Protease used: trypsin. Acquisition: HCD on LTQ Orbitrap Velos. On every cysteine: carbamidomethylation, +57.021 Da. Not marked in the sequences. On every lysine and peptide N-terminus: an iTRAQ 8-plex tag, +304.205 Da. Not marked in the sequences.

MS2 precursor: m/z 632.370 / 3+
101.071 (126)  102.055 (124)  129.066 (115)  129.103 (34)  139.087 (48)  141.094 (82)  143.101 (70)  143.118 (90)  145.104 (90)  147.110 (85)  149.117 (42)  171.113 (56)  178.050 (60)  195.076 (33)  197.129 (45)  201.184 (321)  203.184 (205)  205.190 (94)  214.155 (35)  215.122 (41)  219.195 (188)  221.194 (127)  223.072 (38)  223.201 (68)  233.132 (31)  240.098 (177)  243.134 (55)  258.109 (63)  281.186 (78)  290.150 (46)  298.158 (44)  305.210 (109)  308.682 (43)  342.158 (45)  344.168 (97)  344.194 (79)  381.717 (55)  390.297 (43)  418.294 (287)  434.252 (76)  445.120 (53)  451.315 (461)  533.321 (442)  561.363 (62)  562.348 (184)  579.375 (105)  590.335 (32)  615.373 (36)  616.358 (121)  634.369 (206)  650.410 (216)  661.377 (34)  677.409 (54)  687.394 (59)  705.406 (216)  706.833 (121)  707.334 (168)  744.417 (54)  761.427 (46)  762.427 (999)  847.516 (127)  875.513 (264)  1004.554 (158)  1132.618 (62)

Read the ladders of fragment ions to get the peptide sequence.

With m/z 632.370 and charge 3+, the precursor has a neutral mass of 1894.088 Da.

We read the y series from the C-terminus, starting from water plus a proton (19.018):
y1 451.315: +432.297 = K(+304.21)
y2 579.375: +128.060 = Q
y3 650.410: +71.035 = A
Remainder from the last y ion to MH+: 1244.69 = a gap, left open

b series, N-terminal residue first, counted from a proton (1.007):
b1 418.294: +417.287 = L/I with the terminal +304.21
b2 533.321: +115.027 = D
b3 634.369: +101.048 = T
b4 705.406: +71.037 = A
b5 762.427: +57.021 = G
b6 875.513: +113.086 = L/I
b7 1004.554: +129.041 = E
b8 1132.618: +128.064 = Q

Between the cleavages of b 1132.618 and y 650.410, by the precursor mass: 113.07 = L/I

The match is the peptide LDTAGLEQLAQK. Its calculated mass is 1894.099 Da. Caveat: nothing in these steps tells L from I.

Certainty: very strong
Peak identities: 101.07 is immonium Q, 102.06 is immonium E, 129.07 is internal AG, 143.12 is internal GL-CO, 171.11 is internal GL, 240.10 is internal EQ-H2O, 243.13 is internal LE, 258.11 is internal EQ, 305.21 is tag ion, 390.30 is a1, 418.29 is b1, 451.32 is y1, 533.32 is b2, 561.36 is y2-H2O, 562.35 is y2-NH3, 579.38 is y2, 616.36 is b3-H2O, 634.37 is b3, 650.41 is y3, 677.41 is a4, 687.39 is b4-H2O, 705.41 is b4, 744.42 is b5-H2O, 762.43 is b5, 847.52 is a6, 875.51 is b6, 1004.55 is b7, 1132.62 is b8